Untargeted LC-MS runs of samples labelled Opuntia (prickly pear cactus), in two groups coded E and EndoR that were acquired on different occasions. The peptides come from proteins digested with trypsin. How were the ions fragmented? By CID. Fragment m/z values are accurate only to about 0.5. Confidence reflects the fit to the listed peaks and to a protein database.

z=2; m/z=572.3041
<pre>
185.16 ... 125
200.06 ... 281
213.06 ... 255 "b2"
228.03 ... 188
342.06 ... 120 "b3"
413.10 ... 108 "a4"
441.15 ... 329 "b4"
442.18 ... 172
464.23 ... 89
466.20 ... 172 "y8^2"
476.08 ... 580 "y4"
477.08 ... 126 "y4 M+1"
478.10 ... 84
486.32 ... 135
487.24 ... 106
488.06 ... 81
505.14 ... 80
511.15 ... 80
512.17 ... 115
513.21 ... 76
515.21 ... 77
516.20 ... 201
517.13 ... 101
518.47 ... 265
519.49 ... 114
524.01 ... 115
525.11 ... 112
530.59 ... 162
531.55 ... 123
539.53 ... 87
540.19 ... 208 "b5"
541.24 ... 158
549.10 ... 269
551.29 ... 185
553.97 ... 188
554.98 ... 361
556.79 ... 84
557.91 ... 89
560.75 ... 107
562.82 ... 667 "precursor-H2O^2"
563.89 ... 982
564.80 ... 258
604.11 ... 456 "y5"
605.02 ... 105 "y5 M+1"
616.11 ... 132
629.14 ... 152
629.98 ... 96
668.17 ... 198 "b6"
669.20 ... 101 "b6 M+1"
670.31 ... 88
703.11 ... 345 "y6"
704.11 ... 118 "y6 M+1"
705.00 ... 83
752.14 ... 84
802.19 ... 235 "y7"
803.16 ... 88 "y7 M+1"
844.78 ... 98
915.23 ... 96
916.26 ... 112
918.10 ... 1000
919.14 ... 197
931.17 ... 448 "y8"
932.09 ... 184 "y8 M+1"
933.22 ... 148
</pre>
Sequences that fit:
* IVEVVQGEDR, probability 0.99
Mods: none
Calculated mass: 1142.5932 Da
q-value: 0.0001
Neutral mass: 1142.594 Da
Order not shown by the fragments: I1-V2, G7-R10